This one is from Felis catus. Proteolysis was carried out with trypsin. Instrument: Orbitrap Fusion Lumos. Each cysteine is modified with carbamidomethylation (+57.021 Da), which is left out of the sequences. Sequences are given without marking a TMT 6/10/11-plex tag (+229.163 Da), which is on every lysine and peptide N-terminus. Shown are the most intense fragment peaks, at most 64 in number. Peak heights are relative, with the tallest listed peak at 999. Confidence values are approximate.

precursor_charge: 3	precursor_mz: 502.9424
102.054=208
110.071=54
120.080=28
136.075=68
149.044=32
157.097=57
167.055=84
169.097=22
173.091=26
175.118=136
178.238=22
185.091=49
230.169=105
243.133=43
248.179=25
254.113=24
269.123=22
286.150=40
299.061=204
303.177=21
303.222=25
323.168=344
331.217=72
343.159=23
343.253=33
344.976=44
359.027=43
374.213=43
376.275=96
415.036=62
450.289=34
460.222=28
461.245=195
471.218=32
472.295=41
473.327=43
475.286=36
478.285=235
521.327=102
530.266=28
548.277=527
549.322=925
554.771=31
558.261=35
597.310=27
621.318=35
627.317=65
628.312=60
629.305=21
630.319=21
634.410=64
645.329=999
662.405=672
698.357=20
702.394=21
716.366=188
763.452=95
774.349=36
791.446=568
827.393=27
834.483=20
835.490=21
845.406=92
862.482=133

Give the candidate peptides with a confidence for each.
TFALEAPSSAQR (firm)

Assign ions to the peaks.
102.054: immonium E, 120.080: immonium F, 157.097: internal-PS-CO, 169.097: internal-AP, 175.118: y1, 185.091: internal-PS, 230.169: whole tag, 243.133: internal-LE, 286.150: y2-NH3, 303.177: y2, 303.222: a1, 323.168: y6++, 331.217: b1, 343.159: internal-APSS, 374.213: y3, 450.289: a2, 461.245: y4, 471.218: internal-PSSAQ, 478.285: b2, 521.327: a3, 530.266: y5-H2O, 548.277: y5, 549.322: b3, 627.317: y6-H2O, 634.410: a4, 645.329: y6, 662.405: b4, 698.357: y7-H2O, 716.366: y7, 763.452: a5, 791.446: b5, 827.393: y8-H2O, 845.406: y8, 862.482: b6

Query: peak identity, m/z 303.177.
You are looking at y2 at m/z 303.177, which corresponds to the last 2 residues (QR), charge 1+.

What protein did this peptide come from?
Cubilin (CUBN, A0ABI7YTC7), residues 3200 to 3211.